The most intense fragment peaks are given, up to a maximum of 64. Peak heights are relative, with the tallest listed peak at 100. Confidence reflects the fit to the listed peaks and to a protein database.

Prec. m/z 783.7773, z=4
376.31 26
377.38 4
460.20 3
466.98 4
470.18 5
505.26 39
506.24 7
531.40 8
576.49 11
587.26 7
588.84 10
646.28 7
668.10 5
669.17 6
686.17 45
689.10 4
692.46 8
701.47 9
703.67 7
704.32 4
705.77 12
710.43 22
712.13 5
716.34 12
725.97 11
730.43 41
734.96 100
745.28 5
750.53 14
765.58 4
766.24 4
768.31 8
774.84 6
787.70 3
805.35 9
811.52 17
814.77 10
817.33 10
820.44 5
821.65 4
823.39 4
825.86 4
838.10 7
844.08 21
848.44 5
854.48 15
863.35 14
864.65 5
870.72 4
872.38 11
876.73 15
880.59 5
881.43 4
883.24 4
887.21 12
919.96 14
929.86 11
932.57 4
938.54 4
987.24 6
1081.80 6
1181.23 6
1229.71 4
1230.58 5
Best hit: [TMT6plex]-EVEEFS[Phospho]EDDDEDDS[Phospho]DDS[Phospho]EAEK[TMT6plex], 95%
Molecular formula: C111[13C]8H179N24[15N]2O66P3
Intensity explained: 32%
Cleavages seen: 9 of 20
Species: Homo sapiens
Residues the ladder does not order: E1-E3, S6-D8, D12-E18
Peak labels:
y1: 376.31
y1 M+1: 377.38
y2: 505.26
y2 M+1: 506.24
b7-H3PO4++: 531.40
y3: 576.49
b3: 587.26
y10-H3PO4++: 701.47
b4: 716.34
y10++: 750.53
b11-H3PO4++: 768.31
y11++: 814.77
b11++: 817.33
y12-H3PO4++: 823.39
b12-H3PO4++: 825.86
y5-H2O: 854.48
b5: 863.35
y5 or y12++: 872.38
y13++: 929.86
y14-H3PO4++: 938.54

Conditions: Source species: Homo sapiens. Experimental condition: strain: HEK293T; material: cells; extract: phosphopeptide enrichment (Fe-NTA); fraction: 1. Digest: trypsin. How were the spectra acquired? On Orbitrap Fusion Lumos, using CID. Low-resolution MS/MS; allow 0.5 m/z on fragment masses.